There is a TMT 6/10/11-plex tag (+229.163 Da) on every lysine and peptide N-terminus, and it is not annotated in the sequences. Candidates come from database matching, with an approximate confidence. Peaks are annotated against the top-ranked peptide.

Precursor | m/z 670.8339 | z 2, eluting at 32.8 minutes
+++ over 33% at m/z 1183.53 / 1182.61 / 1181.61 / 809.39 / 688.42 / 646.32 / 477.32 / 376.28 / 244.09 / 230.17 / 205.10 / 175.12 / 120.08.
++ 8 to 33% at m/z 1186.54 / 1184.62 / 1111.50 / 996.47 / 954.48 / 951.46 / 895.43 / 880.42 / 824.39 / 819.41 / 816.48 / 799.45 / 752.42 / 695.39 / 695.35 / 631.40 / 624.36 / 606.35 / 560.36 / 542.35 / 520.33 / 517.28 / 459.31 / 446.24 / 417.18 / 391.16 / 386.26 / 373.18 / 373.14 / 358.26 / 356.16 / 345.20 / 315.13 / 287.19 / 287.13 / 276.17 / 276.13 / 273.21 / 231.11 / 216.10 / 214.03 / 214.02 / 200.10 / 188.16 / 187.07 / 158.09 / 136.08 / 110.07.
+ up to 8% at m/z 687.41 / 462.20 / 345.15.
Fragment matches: y1 = 175.12, y2 = 276.17, y6 = 695.35, y7 = 824.39, y8 = 895.43, y9 = 996.47, b1 = 345.20, b2 = 446.24, b3 = 517.28, b4 = 646.32, b5 = 809.39, b6 = 880.42, b7 = 951.46, y1-NH3 = 158.09, y3-NH3 = 373.18, int ANT = 287.13, imm Y = 136.08, intact tag = 230.17
Hits:
1. DTAEYAANTR [99%]
Explained intensity: 32%
Cleavages seen: 9 of 9
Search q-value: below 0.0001
Protein match: Perilipin (PLIN1, F6ZV00)
Order not fixed by the main ion series: none

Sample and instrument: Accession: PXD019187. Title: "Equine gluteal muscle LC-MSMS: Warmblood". Organism: Equus caballus. The protease used was trypsin. Measured on Q Exactive HF.